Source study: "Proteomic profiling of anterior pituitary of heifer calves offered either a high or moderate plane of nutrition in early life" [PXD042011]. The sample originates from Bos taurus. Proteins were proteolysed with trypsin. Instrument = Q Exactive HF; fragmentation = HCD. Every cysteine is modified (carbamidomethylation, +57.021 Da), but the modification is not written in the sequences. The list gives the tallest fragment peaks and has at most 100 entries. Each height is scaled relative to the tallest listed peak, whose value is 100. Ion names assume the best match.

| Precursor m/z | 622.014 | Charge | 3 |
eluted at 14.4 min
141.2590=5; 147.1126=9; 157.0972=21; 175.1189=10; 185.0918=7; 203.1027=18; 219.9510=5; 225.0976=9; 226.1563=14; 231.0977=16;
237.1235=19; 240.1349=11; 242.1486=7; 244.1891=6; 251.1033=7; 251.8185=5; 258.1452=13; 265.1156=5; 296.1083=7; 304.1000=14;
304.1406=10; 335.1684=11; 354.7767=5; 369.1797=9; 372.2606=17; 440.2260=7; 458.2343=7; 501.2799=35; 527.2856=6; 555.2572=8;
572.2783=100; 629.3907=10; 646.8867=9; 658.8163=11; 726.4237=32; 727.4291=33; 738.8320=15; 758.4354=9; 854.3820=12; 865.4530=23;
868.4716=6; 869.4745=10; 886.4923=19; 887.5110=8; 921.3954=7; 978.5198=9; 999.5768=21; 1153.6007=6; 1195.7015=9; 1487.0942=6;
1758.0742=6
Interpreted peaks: 572.28 is b5, 865.45 is b8, 999.58 is y8, 886.49 is y7, 372.26 is y3, 226.16 is int(KP), 258.15 is int(EK), 240.13 is int(EK-18), 335.17 is b6^2+, 869.47 is y7-17, 629.39 is y5, 1195.70 is y10, 147.11 is y1, 978.52 is b9, 646.89 is y11^2+, 758.44 is y6, 555.26 is b5-17, 242.15 is int(IQ), 458.23 is b4, 440.23 is b4-18, 868.47 is y7-18
Rank 1: REATNPPVIQEEKPKK
Posterior probability: 0.99
Modifications: none
Chemical formula: C81H138N24O26
Monoisotopic mass: 1863.0214 Da
Matched intensity: 48%
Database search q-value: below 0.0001
Protein match: Protein disulfide-isomerase A3 (PDIA3, P38657)
Organism: Bos taurus
Precursor neutral mass: 1863.020 Da
Order not fixed by the main ion series: R1-T4, P7-V8, E12-K13, P14-K15